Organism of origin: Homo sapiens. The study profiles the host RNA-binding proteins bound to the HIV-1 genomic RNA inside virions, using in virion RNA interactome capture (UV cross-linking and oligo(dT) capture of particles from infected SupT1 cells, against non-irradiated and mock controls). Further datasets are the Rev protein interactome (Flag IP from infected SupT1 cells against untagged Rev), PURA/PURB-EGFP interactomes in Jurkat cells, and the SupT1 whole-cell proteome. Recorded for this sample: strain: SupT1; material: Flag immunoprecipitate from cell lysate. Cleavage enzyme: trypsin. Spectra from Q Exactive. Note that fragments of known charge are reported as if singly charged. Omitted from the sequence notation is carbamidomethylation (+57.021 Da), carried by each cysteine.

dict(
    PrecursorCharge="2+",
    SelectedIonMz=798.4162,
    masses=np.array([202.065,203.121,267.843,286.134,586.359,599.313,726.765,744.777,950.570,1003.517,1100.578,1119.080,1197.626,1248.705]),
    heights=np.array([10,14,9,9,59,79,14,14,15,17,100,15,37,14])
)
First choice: VMPAPPPKENAW(+31.99)VK (0.30)
Precursor neutral mass: 1594.818 Da
Peak labels: y(9)+ (1100.578) | y(10)++ (599.313) | y(10)+ (1197.626) | y(8)+ (1003.517) | a(2)+ (203.121)